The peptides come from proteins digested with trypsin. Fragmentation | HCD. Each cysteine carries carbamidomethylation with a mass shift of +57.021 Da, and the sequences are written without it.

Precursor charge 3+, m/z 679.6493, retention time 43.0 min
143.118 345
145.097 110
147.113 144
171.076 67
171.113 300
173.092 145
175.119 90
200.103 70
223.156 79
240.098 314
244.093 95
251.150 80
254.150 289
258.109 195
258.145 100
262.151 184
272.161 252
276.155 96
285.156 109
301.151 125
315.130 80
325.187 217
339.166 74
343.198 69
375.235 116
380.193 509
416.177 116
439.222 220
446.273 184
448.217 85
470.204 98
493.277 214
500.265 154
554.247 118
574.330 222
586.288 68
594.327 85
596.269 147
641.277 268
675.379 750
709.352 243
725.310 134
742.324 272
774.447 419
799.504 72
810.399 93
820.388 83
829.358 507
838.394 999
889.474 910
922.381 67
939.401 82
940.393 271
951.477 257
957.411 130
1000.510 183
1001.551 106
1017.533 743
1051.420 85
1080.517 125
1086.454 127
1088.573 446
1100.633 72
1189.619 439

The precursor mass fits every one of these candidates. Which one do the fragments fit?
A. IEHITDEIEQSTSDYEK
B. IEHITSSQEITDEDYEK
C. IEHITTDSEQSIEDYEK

A, peptide IEHITDEIEQSTSDYEK. Compare the matched b and y ions: 16 for A, 7 for B and 8 for C.

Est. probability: 0.99
Annotated peaks:
y1: 147.113
y2-H2O: 258.145
y2: 276.155
b3: 380.193
y3: 439.222
y8-H2O^2+: 470.204
b4: 493.277
y4: 554.247
b5: 594.327
y5: 641.277
b6: 709.352
y6: 742.324
a7: 810.399
b7-H2O: 820.388
y7: 829.358
b7: 838.394
y8-H2O: 939.401
y8-NH3: 940.393
b8: 951.477
y8: 957.411
b9: 1080.517
y9: 1086.454